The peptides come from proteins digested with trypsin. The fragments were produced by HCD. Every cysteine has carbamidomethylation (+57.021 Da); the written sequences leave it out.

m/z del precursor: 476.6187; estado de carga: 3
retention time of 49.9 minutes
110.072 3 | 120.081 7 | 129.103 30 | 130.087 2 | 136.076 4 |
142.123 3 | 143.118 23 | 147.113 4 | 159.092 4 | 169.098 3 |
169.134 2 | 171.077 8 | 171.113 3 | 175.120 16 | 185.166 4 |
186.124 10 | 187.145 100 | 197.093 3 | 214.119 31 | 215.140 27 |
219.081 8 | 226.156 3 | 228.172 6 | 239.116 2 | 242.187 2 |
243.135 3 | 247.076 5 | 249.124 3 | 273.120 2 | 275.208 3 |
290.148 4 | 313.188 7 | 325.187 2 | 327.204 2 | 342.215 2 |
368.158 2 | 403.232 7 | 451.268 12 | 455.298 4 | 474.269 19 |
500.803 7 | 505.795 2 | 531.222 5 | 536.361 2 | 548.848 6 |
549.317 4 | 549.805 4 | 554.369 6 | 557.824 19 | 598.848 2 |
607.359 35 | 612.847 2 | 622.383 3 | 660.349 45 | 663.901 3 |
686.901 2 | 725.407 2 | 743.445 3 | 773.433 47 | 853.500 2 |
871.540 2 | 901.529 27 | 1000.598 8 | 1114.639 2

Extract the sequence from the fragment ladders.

With a charge of 3+, the precursor at m/z 476.6187 amounts to 1426.834 Da as a neutral molecule.

y series read C-terminus first; origin at water plus a proton (19.018):
y1 175.120: +156.102 = R
y2 290.148: +115.028 = D
y3 403.232: +113.084 = L/I
y4 474.269: +71.037 = A
y5 660.349: +186.080 = W
y6 773.433: +113.084 = L/I
y7 901.529: +128.096 = K
y8 1000.598: +99.069 = V
y9 1114.639: +114.041 = N
From the final y ion to the full peptide (MH+): 313.20 = an open gap

Partial sequence: (313.20 Da)NVKLWALDR. Leu and Ile weigh the same, so both are written L.

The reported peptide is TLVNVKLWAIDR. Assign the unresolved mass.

313.20 Da is TLV, whose residues add up to 313.200.
The peptide's calculated mass is 1426.830 Da.

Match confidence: 99%
Assigned peaks: imm(W) (159.092), y1 (175.120), VN-CO internal (186.124), a2 (187.145), VN internal (214.119), b2 (215.140), VK internal (228.172), KL internal (242.187), y2-NH3 (273.120), y2 (290.148), VNV internal (313.188), LVN internal (327.204), NVK internal (342.215), y3 (403.232), y7++ (451.268), NVKL internal (455.298), y4 (474.269), y8++ (500.803), y9++ (557.824), y10-NH3++ (598.848), y10++ (607.359), y5 (660.349), y11++ (663.901), y6 (773.433), y7 (901.529), y8 (1000.598), y9 (1114.639)